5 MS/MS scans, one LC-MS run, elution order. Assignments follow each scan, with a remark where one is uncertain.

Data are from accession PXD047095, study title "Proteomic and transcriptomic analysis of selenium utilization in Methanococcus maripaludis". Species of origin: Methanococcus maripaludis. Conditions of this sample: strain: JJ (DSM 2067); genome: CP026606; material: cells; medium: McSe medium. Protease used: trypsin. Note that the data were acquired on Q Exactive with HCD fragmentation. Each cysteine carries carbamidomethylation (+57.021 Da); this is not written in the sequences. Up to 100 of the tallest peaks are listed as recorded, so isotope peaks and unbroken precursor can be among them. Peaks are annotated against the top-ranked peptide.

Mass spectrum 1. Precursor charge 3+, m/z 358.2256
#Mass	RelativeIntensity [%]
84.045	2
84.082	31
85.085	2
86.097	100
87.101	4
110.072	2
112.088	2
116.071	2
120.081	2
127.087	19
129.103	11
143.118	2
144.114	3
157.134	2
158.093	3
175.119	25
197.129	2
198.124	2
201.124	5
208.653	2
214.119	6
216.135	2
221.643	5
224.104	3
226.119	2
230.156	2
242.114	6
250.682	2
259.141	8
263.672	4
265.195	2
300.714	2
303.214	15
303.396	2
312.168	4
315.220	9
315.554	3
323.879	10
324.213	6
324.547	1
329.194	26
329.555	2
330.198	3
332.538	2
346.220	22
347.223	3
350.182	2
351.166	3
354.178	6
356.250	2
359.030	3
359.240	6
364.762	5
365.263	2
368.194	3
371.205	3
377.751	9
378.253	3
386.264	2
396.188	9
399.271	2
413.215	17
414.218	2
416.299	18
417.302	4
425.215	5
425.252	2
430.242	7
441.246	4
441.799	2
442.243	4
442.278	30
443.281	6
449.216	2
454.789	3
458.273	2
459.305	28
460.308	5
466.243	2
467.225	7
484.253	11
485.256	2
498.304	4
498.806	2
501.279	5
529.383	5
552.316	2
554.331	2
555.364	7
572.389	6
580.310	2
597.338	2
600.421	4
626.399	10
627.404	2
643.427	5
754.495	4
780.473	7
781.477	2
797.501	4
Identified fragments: nothing assigned
ID: not identified

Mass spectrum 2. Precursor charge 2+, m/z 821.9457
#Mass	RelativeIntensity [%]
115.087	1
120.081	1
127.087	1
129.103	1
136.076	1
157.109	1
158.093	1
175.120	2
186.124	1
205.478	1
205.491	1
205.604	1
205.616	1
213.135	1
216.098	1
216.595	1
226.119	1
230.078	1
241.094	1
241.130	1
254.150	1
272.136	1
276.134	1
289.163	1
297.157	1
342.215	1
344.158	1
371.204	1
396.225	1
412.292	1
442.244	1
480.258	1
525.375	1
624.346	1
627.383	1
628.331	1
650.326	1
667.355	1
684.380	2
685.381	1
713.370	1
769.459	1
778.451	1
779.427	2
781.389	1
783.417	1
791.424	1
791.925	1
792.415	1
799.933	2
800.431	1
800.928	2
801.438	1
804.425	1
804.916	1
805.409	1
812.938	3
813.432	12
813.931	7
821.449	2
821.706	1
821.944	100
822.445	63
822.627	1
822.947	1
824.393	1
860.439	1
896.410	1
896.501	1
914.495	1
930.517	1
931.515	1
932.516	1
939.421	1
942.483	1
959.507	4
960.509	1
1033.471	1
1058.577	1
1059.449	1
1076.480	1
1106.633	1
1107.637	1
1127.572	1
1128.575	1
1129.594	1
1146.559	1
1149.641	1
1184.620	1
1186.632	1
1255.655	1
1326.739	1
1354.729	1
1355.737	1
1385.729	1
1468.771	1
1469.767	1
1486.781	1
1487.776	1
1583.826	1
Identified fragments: 175.12 (y1 +R) | 289.16 (y3 +GG) | 684.38 (y7) | 930.52 (y9 +FV) | 1058.58 (y11 +GA) | 1186.63 (y13 +GA) | 1385.73 (y15 +AQ) | 1486.78 (y16 +T) | 713.37 (b8) | 860.44 (b9 +F) | 959.51 (b10 +V) | 480.26 (b10^2) | 1184.62 (b12 +PQ) | 1255.66 (b13 +A) | 628.33 (b13^2) | 1354.73 (b14 +V) | 1468.77 (b16 +GG) | 157.11 (y1-H2O) | 158.09 (y1-NH3) | 272.14 (y3-NH3) | 371.20 (y4-NH3) | 442.24 (y5-NH3) | 667.36 (y7-NH3) | 241.13 (b2-NH3) | 942.48 (b10-NH3) | 931.52 (a10) | 1326.74 (a14) | 812.94 (parent-H2O^2) | 813.43 (parent-NH3^2) | 821.94 (parent^2) | 226.12 (internal PQ) | 276.13 (internal GAF) | 297.16 (internal PQA) | 396.23 (internal VPQA) | 120.08 (F immonium) | 685.38 (y7 iso1) | 813.93 (parent-NH3^2 iso1) | 822.45 (parent^2 iso1) | 822.95 (parent^2 iso2) | 932.52 (a10 iso1) | 960.51 (b10 iso1) | 1355.74 (b14 iso1) | 1469.77 (b16 iso1) | 1487.78 (y16 iso1)
ID: RTAQGAGAFVPQAVGGR (0.99)
PTMs: none
Chemical formula: C70H115N25O21
Bonds covered: 11 of 16
From protein: Large ribosomal subunit protein uL4 (rpl4, P60846)

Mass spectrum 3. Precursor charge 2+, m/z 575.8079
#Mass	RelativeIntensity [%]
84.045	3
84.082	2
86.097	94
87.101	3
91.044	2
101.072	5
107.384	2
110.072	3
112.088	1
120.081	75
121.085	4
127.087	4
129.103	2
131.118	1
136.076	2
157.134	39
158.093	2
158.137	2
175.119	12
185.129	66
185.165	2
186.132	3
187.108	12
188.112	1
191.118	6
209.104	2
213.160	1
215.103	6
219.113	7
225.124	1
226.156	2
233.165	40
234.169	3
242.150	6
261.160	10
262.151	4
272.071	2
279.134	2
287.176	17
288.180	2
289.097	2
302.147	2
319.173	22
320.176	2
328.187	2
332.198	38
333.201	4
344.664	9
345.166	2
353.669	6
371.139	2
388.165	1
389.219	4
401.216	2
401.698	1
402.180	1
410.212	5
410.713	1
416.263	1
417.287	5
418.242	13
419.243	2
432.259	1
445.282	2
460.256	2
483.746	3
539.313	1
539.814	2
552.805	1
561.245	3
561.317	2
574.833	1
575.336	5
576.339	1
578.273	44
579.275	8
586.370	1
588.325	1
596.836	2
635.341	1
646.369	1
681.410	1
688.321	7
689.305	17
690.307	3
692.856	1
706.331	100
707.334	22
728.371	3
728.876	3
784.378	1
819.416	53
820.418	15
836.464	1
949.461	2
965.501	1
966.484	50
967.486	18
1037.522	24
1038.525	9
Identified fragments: 175.12 (y1 +R) | 262.15 (y2 +S) | 319.17 (y3 +G) | 418.24 (y4 +V) | 578.27 (y5 +C) | 706.33 (y6 +Q) | 353.67 (y6^2) | 819.42 (y7 +I) | 410.21 (y7^2) | 966.48 (y8 +F) | 483.75 (y8^2) | 1037.52 (y9 +A) | 185.13 (b2 +IA) | 332.20 (b3 +F) | 445.28 (b4 +I) | 158.09 (y1-NH3) | 302.15 (y3-NH3) | 401.22 (y4-NH3) | 561.25 (y5-NH3) | 688.32 (y6-H2O) | 689.31 (y6-NH3) | 344.66 (y6-H2O^2) | 401.70 (y7-NH3^2) | 949.46 (y8-NH3) | 157.13 (a2) | 417.29 (a4) | 191.12 (internal AF-CO) | 219.11 (internal AF) | 233.17 (internal FI-CO) | 242.15 (internal IQ) | 261.16 (internal FI) | 289.10 (internal QC) | 388.17 (internal QCV) | 389.22 (internal FIQ) | 402.18 (internal IQC) | 460.26 (internal AFIQ) | 84.05 (Q-NH3 immonium) | 86.10 (L/I immonium) | 101.07 (Q immonium) | 112.09 (R-NH3 immonium) | 120.08 (F immonium) | 87.10 (L/I immonium iso1) | 121.09 (F immonium iso1) | 158.14 (a2 iso1) | 186.13 (b2 iso1) | 234.17 (internal FI-CO iso1) | 320.18 (y3 iso1) | 333.20 (b3 iso1) | 345.17 (y6-H2O^2 iso1) | 410.71 (y7^2 iso1) | 419.24 (y4 iso1) | 579.28 (y5 iso1) | 690.31 (y6-NH3 iso1) | 707.33 (y6 iso1) | 820.42 (y7 iso1) | 967.49 (y8 iso1) | 1038.53 (y9 iso1)
ID: IAFIQCVGSR (0.99)
PTMs: only the fixed ones
Chemical formula: C50H83N15O14S
Bonds covered: 9 of 9

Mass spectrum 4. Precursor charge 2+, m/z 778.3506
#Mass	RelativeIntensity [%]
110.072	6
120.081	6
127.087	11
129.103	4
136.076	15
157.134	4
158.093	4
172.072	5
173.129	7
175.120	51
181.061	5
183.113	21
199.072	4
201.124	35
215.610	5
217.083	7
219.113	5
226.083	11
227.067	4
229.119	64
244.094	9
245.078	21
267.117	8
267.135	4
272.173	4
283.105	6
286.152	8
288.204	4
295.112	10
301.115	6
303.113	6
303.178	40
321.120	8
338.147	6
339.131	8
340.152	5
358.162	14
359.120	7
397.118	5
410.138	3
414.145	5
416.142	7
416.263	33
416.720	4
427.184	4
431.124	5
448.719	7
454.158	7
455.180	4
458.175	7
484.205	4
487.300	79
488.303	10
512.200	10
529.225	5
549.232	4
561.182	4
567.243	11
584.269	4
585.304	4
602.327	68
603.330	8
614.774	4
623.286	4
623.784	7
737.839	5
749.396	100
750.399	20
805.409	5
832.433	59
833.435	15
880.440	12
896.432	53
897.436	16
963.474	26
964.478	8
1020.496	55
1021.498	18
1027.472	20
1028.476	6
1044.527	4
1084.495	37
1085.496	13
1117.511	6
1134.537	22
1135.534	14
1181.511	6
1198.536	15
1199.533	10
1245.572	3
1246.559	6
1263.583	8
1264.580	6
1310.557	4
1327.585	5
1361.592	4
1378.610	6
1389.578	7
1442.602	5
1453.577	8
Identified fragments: 175.12 (y1 +R) | 303.18 (y2 +Q) | 416.26 (y3 +L) | 487.30 (y4 +A) | 602.33 (y5 +D) | 749.40 (y6 +F) | 896.43 (y7 +M(ox)) | 448.72 (y7^2) | 1027.47 (y8 +M) | 1084.50 (y9 +G) | 1198.54 (y10 +N) | 1327.59 (y11 +E) | 1442.60 (y12 +D) | 229.12 (b2 +LD) | 358.16 (b3 +E) | 529.23 (b5 +NG) | 158.09 (y1-NH3) | 286.15 (y2-NH3) | 585.30 (y5-NH3) | 832.43 (y7-CH4SO) | 416.72 (y7-CH4SO^2) | 963.47 (y8-CH4SO) | 1020.50 (y9-CH4SO) | 1134.54 (y10-CH4SO) | 1181.51 (y10-NH3) | 1263.58 (y11-CH4SO) | 1310.56 (y11-NH3) | 1378.61 (y12-CH4SO) | 340.15 (b3-H2O) | 455.18 (b4-NH3) | 512.20 (b5-NH3) | 201.12 (a2) | 172.07 (internal NG) | 217.08 (internal DE-CO) | 226.08 (internal EN-H2O) | 227.07 (internal DE-H2O) | 244.09 (internal EN) | 245.08 (internal DE) | 267.12 (internal M(ox)F-CO) | 283.11 (internal ENG-H2O) | 295.11 (internal M(ox)F) | 301.12 (internal ENG) | 303.11 (internal NGM) | 359.12 (internal DEN) | 410.14 (internal M(ox)FD) | 416.14 (internal DENG) | 120.08 (F immonium) | 488.30 (y4 iso1) | 603.33 (y5 iso1) | 750.40 (y6 iso1) | 833.44 (y7-CH4SO iso1) | 897.44 (y7 iso1) | 964.48 (y8-CH4SO iso1) | 1021.50 (y9-CH4SO iso1) | 1028.48 (y8 iso1) | 1085.50 (y9 iso1) | 1135.53 (y10-CH4SO iso1) | 1199.53 (y10 iso1) | 1264.58 (y11-CH4SO iso1)
ID: LDENGMM(ox)FDALQR (0.95)
PTMs: oxidation on M7
Chemical formula: C64H102N18O23S2
Bonds covered: 12 of 12

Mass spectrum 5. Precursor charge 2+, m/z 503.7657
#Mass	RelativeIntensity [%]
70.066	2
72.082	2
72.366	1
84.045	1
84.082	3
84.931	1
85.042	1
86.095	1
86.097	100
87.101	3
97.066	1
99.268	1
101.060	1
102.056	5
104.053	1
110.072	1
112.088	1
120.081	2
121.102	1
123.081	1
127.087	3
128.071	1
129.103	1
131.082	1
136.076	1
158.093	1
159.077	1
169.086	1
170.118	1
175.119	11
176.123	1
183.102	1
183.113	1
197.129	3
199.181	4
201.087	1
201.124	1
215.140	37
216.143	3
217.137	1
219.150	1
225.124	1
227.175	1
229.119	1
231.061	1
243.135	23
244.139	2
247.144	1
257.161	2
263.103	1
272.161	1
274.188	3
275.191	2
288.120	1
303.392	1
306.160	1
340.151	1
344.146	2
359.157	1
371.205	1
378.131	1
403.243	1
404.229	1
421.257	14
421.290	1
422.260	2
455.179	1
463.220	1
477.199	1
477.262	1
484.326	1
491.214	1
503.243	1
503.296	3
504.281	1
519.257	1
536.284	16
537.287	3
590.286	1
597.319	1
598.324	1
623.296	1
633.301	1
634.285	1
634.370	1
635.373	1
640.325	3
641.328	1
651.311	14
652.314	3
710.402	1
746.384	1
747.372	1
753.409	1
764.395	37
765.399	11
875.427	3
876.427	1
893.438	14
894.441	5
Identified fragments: 175.12 (y1 +R) | 274.19 (y2 +V) | 421.26 (y3 +F) | 536.28 (y4 +D) | 651.31 (y5 +D) | 764.40 (y6 +L) | 893.44 (y7 +E) | 243.14 (b2 +IE) | 158.09 (y1-NH3) | 257.16 (y2-NH3) | 403.24 (y3-H2O) | 404.23 (y3-NH3) | 519.26 (y4-NH3) | 633.30 (y5-H2O) | 634.29 (y5-NH3) | 746.38 (y6-H2O) | 747.37 (y6-NH3) | 875.43 (y7-H2O) | 225.12 (b2-H2O) | 215.14 (a2) | 201.12 (internal LD-CO) | 219.15 (internal FV-CO) | 229.12 (internal LD) | 231.06 (internal DD) | 247.14 (internal FV) | 263.10 (internal DF) | 344.15 (internal LDD) | 378.13 (internal DDF) | 477.20 (internal DDFV) | 491.21 (internal LDDF) | 72.08 (V immonium) | 84.05 (E-H2O immonium) | 86.10 (L/I immonium) | 102.06 (E immonium) | 112.09 (R-NH3 immonium) | 120.08 (F immonium) | 87.10 (L/I immonium iso1) | 176.12 (y1 iso1) | 216.14 (a2 iso1) | 244.14 (b2 iso1) | 422.26 (y3 iso1) | 537.29 (y4 iso1) | 652.31 (y5 iso1) | 765.40 (y6 iso1) | 876.43 (y7-H2O iso1) | 894.44 (y7 iso1)
ID: IELDDFVR (0.99)
PTMs: none
Chemical formula: C45H71N11O15
Bonds covered: 7 of 7